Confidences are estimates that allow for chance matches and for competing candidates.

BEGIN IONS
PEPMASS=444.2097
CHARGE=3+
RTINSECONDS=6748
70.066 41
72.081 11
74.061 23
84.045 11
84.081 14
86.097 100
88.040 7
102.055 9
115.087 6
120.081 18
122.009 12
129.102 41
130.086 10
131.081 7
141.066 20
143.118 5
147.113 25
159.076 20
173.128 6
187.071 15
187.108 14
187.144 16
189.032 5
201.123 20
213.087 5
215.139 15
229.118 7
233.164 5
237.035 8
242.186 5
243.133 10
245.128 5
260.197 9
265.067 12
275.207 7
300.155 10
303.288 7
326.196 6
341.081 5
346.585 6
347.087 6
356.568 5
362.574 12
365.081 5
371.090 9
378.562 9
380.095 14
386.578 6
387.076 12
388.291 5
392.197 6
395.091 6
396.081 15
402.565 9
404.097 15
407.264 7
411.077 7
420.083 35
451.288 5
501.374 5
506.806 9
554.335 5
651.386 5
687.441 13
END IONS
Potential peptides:
* TGDKEC(+45.99)PFFIK 0.99
Modified residues: methylthio (MMTS) blocking on C6
Chemical formula: C60H91N13O17S2
Theoretical neutral mass: 1329.6097 Da
Explained intensity: 48%
Backbone bonds with an ion: 6 of 10
Protein: Retinitis pigmentosa 9 protein homolog (rp9, P97762)
Residues: 107-117
Organism: Mus musculus
Residues the ladder does not order: T1-G2, D3-C6
Labelled peaks: [(147.113, "y1"), (74.061, "y1²⁺"), (260.197, "y2"), (407.264, "y3"), (554.335, "y4"), (651.386, "y5"), (326.196, "y5²⁺"), (159.076, "b2"), (129.102, "y1-H2O"), (130.086, "y1-NH3"), (242.186, "y2-H2O"), (141.066, "b2-H2O"), (131.081, "a2"), (392.197, "internal PFF"), (70.066, "imm P"), (84.045, "imm E-H2O"), (84.081, "imm K-NH3"), (86.097, "imm L/I"), (88.040, "imm D"), (102.055, "imm E"), (120.081, "imm F")]

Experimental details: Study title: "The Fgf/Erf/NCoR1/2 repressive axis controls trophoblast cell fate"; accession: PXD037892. Sample source (organism): Mus musculus. Conditions of this sample: strain: TSGFP trophoblast stem cell line; material: trophoblast stem cells; genotype: Tbl1x-3xFlag overexpression; treatment: PD0325901; dose: 3 µM; extract: anti-FLAG co-immunoprecipitation of nuclear extract, on-bead digest; method: Q Exactive HF. For digestion, trypsin was used. MS/MS fragmentation: HCD.